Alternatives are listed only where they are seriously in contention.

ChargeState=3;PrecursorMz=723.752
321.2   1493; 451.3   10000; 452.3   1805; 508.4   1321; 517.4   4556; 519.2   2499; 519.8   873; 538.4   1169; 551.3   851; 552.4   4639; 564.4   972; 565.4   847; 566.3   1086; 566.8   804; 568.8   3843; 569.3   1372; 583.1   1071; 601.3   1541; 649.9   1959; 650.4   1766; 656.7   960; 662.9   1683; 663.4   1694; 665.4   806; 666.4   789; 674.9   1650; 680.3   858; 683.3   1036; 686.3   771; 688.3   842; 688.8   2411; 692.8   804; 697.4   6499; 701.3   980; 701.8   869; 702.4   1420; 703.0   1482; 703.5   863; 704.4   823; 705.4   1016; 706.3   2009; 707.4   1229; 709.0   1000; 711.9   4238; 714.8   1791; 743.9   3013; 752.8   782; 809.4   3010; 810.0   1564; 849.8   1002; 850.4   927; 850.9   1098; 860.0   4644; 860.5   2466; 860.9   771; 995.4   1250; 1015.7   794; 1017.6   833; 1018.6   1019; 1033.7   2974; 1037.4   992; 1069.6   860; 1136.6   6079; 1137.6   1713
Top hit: [+304.2071]-FGDGAADVVPLTGLTK[+304.2071] (high, 90%)
PTMs: a TMTpro tag on the N-terminus and a TMTpro tag on K16 | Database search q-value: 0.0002 | Species: Streptomyces formicae | Residues whose order the peaks leave open: F1-V8, P10-G13
Identified fragments: y(1) at 451.3; y(2) at 552.4; y(7) at 1033.7; y(7)(2+) at 517.4; y(8)(2+) at 566.8; b(8)(2+) at 519.2; b(9) at 1136.6; b(9)(2+) at 568.8; b(13)(2+) at 752.8; b(14)(2+) at 809.4; y(7)-H2O at 1015.7; b(4)-H2O at 663.4; b(13)-H2O(2+) at 743.9; b(15)(2+) or y(15)(2+) at 860.0; b(9) iso1 at 1137.6

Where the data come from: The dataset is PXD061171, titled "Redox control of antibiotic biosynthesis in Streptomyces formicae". The biological material was derived from Streptomyces formicae. Conditions of this sample: material: whole-cell biomass; medium: SFM agar; time: 5 days growth. Digested with trypsin. The fragmentation method was CID, and the measurements were made on Orbitrap Eclipse. Low-resolution MS/MS; allow 0.5 m/z on fragment masses.